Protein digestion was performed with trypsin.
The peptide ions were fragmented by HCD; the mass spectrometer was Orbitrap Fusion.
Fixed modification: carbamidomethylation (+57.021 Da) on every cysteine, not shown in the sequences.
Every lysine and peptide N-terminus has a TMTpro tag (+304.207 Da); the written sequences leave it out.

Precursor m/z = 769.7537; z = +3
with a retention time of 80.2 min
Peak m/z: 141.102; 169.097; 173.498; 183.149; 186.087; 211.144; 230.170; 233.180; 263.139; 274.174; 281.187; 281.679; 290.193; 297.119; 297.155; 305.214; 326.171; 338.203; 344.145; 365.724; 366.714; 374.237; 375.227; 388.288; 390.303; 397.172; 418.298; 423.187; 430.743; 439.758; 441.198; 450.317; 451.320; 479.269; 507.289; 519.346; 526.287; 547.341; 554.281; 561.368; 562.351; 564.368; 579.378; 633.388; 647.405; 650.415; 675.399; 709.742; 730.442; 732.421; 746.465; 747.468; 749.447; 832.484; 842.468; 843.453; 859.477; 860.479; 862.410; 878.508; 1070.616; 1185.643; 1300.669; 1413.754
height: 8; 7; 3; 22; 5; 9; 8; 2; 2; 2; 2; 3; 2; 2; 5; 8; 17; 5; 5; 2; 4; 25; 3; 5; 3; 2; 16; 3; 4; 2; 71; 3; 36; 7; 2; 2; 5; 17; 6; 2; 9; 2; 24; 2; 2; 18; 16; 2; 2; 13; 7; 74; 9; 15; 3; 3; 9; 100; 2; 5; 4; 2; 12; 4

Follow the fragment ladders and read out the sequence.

Taking the precursor at m/z 769.7537 with its charge of 3+, we get a neutral mass of 2306.239 Da.

y ladder from the C-terminus, baseline water + proton = 19.018:
y1 451.320: +432.302 = K(+304.21)
y2 579.378: +128.058 = Q
y3 650.415: +71.037 = A
y4 747.468: +97.053 = P
MH+ exceeds the last y ion by 1559.78, corresponding to an unresolved gap

Starting from a proton (1.007), the b series reads from the N-terminus:
b1 418.298: +417.291 = L/I with the terminal +304.21
b2 547.341: +129.043 = E
b3 675.399: +128.058 = Q
b4 732.421: +57.022 = G
b5 860.479: +128.058 = Q
b7 1070.616: +210.137 = a gap that could be L/I + P
b8 1185.643: +115.027 = D
b9 1300.669: +115.026 = D
b10 1413.754: +113.085 = L/I

Given the precursor mass, the b ion at 1413.754 and the y ion at 747.468 break bonds that are 147.03 apart: M(+15.99)

Result: LEQGQ[210.137 Da]DDLM(+15.99)PAQK, incomplete where a mass is shown. Leu and Ile weigh the same, so both are written L.

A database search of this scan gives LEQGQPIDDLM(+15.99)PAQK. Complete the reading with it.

PI weighs 210.137, for the gap of 210.137.
The peptide's calculated mass is 2306.244 Da.

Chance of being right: 99%
Peak labels: 451.320: y1+, 579.378: y2+, 290.193: y2++, 650.415: y3+, 747.468: y4+, 374.237: y4++, 418.298: b1+, 547.341: b2+, 675.399: b3+, 732.421: b4+, 860.479: b5+, 1070.616: b7+, 1185.643: b8+, 1300.669: b9+, 1413.754: b10+, 561.368: y2-H2O+, 562.351: y2-NH3+, 281.679: y2-NH3++, 633.388: y3-NH3+, 730.442: y4-NH3+, 365.724: y4-NH3++, 842.468: b5-H2O+, 843.453: b5-NH3+, 390.303: a1+, 519.346: a2+, 647.405: a3+, 832.484: a5+, 141.102: internal PA-CO, 169.097: internal PA, 183.149: internal PI-CO, 186.087: internal QG, 211.144: internal PI, 297.155: internal PAQ, 326.171: internal PID, 344.145: internal IDD, 441.198: internal PIDD, 554.281: internal PIDDL, 305.214: cleaved tag